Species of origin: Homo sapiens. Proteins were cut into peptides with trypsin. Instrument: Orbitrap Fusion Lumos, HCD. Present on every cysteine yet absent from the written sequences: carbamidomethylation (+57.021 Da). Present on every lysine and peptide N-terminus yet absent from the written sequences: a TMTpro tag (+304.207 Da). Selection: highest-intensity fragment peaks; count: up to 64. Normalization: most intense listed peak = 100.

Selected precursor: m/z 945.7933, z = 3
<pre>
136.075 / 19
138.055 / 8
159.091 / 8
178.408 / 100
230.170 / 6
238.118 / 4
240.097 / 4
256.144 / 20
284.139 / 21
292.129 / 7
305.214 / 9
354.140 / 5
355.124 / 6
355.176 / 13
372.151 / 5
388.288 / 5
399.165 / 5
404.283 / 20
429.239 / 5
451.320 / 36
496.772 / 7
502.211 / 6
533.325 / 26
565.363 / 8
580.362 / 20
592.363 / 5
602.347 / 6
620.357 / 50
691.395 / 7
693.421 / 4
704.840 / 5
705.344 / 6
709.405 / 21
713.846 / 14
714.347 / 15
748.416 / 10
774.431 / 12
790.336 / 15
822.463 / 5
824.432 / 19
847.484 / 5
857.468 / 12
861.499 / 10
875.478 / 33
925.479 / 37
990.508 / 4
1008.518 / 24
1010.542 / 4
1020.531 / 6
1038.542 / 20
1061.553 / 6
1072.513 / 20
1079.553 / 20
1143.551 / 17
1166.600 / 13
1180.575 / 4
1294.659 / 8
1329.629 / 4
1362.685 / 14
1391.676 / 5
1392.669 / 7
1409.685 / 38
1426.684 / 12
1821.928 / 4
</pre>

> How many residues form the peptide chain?
Length: 19 residues.

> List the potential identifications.
VESPGTYQQDPWAM[Oxidation]TDEEK
Confidence in the match: 99%
Close rivals: none close

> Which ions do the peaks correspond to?
immonium Y (136.075) | immonium W (159.091) | int. PW-CO (256.144) | int. PW (284.139) | int. YQ (292.129) | tag ion (305.214) | int. PWA (355.176) | int. QQD (372.151) | int. DPW (399.165) | b1 (404.283) | y1 (451.320) | int. PWAM[Oxidation] (502.211) | b2 (533.325) | y2 (580.362) | a3 (592.363) | b3-H2O (602.347) | b3 (620.357) | y3-H2O (691.395) | y9-H2O++ (704.840) | y9-H2O++ isotope (705.344) | y3 (709.405) | y9++ (713.846) | y9++ isotope (714.347) | b5 (774.431) | y4 (824.432) | a6 (847.484) | b6-H2O (857.468) | b6 (875.478) | y5 (925.479) | y6-CH4SO (1008.518) | a7 (1010.542) | b7-H2O (1020.531) | b7 (1038.542) | y6 (1072.513) | y7-CH4SO (1079.553) | y7 (1143.551) | b8 (1166.600) | b9 (1294.659) | y8 (1329.629) | y9-CH4SO (1362.685) | b10-H2O (1391.676) | b10-NH3 (1392.669) | b10 (1409.685) | y9 (1426.684)

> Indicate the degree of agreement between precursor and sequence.
We calculate m/z 945.7928, so the error is +0.5 ppm.